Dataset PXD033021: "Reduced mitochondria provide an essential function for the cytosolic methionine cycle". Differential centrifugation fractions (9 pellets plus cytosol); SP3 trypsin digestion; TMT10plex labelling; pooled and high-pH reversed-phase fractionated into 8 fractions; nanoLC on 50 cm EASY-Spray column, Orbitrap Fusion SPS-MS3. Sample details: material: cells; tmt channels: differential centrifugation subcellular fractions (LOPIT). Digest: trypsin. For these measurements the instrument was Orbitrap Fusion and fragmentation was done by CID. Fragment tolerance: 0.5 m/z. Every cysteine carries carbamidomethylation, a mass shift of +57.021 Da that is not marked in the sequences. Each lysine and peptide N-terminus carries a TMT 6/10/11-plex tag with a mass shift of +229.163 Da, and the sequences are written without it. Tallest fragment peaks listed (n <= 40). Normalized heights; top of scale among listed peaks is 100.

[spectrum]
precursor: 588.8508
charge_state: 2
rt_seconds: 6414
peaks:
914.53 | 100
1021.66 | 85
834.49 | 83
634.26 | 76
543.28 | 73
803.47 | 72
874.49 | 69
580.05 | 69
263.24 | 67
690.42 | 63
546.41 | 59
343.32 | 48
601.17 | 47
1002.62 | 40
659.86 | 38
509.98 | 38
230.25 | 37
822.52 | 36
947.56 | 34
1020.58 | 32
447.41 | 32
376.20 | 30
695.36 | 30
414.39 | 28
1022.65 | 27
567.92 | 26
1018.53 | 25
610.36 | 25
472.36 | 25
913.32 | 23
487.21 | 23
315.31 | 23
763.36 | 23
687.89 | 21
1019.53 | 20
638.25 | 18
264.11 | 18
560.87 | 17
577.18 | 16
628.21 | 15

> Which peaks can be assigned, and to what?
mz,ion
487.21,y4
634.26,y5
763.36,y6
834.49,y7
343.32,b1
414.39,b2
543.28,b3
690.42,b4
803.47,b5
874.49,b6
1002.62,b7
315.31,a1
580.05,precursor-H2O 2+

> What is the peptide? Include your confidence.
LAEFLAQR
Estimated probability: 99%